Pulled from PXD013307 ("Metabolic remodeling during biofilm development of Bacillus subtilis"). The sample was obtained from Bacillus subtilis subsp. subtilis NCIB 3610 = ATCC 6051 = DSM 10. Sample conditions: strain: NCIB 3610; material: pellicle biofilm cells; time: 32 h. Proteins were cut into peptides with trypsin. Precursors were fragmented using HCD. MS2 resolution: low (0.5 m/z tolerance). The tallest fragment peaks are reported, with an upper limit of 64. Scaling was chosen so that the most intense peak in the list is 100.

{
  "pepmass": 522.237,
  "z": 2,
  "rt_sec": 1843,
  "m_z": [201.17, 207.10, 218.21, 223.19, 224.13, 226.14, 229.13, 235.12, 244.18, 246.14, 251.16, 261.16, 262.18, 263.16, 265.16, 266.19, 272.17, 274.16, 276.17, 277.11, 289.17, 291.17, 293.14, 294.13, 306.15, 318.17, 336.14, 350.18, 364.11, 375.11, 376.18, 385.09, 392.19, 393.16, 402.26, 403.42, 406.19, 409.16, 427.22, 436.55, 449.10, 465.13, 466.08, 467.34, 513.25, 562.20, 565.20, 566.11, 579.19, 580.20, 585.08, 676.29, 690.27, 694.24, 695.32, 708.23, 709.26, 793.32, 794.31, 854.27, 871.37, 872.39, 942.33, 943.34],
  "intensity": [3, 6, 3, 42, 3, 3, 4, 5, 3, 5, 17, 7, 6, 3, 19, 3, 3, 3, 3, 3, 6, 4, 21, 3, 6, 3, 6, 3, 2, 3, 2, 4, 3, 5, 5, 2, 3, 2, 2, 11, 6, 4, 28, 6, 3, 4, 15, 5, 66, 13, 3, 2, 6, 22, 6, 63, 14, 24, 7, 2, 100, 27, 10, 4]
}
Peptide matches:
* TAYELC[Carbamidomethyl]MR	high, 99%
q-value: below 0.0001
Species: Bacillus subtilis
Matched peaks: 306.15: y2; 318.17: b3-H2O; 336.14: b3; 436.55: y6^2; 449.10: y3-NH3; 465.13: b4; 466.08: y3; 562.20: y4-NH3; 579.19: y4; 580.20: y4 iso1; 690.27: y5-H2O; 708.23: y5; 709.26: y5 iso1; 854.27: y6-NH3; 871.37: y6; 872.39: y6 iso1; 942.33: y7; 943.34: y7 iso1